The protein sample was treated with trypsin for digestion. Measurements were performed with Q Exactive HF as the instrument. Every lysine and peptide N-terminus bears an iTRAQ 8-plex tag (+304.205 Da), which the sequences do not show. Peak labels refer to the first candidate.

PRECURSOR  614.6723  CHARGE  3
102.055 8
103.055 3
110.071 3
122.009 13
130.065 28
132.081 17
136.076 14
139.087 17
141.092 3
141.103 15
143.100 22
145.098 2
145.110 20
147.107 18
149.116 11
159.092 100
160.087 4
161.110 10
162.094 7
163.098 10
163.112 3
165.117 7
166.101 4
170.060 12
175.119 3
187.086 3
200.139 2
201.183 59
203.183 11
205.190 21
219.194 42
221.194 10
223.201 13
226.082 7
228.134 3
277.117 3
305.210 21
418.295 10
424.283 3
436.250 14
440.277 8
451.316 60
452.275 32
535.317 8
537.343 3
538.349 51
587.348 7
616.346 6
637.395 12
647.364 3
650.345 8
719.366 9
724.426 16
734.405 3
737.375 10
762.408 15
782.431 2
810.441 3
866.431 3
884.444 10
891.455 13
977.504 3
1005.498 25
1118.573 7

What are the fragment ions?
mz,ion
159.092,imm(W)
451.316,y1
538.349,y2
452.275,b1
1005.498,b5
305.210,whole tag
724.426,y3
762.408,b3
136.076,imm(Y)
891.455,b4
102.055,imm(E)
587.348,a2
1118.573,b6
734.405,a3
977.504,a5
424.283,a1

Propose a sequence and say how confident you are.
FYFENLWSK
Probability correct: 99%

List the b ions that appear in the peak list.
b1, b3, b4, b5 and b6.

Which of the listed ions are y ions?
y1, y2 and y3.

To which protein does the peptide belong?
calcium/calmodulin-dependent protein kinase (A0A3Q1FPN7), residues 397 to 405 (not unique: other genes encoding it, 1).

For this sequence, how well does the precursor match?
Computed m/z 614.6731, giving -1.2 ppm error.